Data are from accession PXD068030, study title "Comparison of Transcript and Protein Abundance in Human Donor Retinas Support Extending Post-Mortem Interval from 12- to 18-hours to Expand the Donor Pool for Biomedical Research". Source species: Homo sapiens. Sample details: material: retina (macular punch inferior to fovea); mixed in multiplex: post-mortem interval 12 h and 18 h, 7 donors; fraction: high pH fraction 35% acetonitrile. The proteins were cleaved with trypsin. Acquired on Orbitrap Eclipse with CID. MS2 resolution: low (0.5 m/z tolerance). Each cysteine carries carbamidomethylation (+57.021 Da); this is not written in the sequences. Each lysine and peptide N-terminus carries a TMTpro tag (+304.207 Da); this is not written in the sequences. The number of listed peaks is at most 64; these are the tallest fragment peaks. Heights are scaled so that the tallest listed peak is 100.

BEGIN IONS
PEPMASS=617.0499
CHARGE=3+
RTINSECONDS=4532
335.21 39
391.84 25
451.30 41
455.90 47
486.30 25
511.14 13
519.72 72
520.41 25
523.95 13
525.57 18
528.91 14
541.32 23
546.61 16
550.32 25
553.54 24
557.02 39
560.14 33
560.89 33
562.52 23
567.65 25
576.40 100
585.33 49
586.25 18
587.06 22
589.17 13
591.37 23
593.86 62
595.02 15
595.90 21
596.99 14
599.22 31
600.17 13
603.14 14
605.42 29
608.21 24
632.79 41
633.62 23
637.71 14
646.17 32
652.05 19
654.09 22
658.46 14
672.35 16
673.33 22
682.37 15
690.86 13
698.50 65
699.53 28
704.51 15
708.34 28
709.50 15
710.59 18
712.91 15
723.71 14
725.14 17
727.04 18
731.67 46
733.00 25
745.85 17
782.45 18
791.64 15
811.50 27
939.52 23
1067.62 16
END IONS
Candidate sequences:
  VHQIQQILVTLPR (99%)
PTMs: only the fixed ones | Formula: C78[13C]7H146N22[15N]2O21 | Theoretical neutral mass: 1848.1270 Da | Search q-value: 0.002 | Protein match: SLIT-ROBO Rho GTPase-activating protein 3 (SRGAP3, O43295) | Protein positions: 613-625 | Order taken from the database: L11-R13
Assignments: y4 (486.30), y5 (585.33), y6 (698.50), y7 (811.50), y8 (939.52), y9 (1067.62), y12^2 (723.71), b2 (541.32), b3^2 (335.21), b4 (782.45), b4^2 (391.84), b5^2 (455.90), b6^2 (519.72), b7^2 (576.40), b8^2 (632.79), b9^2 (682.37), b10^2 (733.00), y5 M+1 (586.25), y6 M+1 (699.53)